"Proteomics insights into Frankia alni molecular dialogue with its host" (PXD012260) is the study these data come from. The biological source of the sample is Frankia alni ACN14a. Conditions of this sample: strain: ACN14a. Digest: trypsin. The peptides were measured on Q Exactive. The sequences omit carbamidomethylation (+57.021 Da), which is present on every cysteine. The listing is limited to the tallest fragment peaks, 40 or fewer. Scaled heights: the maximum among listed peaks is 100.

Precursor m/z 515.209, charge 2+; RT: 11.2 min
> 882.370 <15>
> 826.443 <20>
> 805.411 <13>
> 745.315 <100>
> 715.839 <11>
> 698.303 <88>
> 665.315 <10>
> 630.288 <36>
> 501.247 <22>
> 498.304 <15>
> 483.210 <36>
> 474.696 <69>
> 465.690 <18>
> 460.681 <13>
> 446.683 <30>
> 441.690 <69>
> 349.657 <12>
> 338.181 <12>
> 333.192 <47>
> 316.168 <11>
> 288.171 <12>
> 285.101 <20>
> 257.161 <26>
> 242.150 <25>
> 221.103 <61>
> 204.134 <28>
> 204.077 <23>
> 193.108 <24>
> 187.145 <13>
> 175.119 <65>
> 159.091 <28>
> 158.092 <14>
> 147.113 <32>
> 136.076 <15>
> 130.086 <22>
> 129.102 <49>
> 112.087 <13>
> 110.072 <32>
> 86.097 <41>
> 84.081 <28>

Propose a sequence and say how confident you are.
M(ox)HDEYYR
Confidence: firm, 99%

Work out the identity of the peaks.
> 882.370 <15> y6
> 826.443 <20> ?
> 805.411 <13> ?
> 745.315 <100> y5
> 715.839 <11> ?
> 698.303 <88> ?
> 665.315 <10> ?
> 630.288 <36> y4
> 501.247 <22> y3
> 498.304 <15> ?
> 483.210 <36> prec-CH4SO²⁺
> 474.696 <69> ?
> 465.690 <18> ?
> 460.681 <13> ?
> 446.683 <30> ?
> 441.690 <69> y6²⁺
> 349.657 <12> ?
> 338.181 <12> y2
> 333.192 <47> ?
> 316.168 <11> ?
> 288.171 <12> ?
> 285.101 <20> b2
> 257.161 <26> ?
> 242.150 <25> ?
> 221.103 <61> b2-CH4SO
> 204.134 <28> ?
> 204.077 <23> ?
> 193.108 <24> ?
> 187.145 <13> ?
> 175.119 <65> y1
> 159.091 <28> ?
> 158.092 <14> y1-NH3
> 147.113 <32> ?
> 136.076 <15> imm(Y)
> 130.086 <22> ?
> 129.102 <49> ?
> 112.087 <13> imm(R-NH3)
> 110.072 <32> imm(H)
> 86.097 <41> ?
> 84.081 <28> ?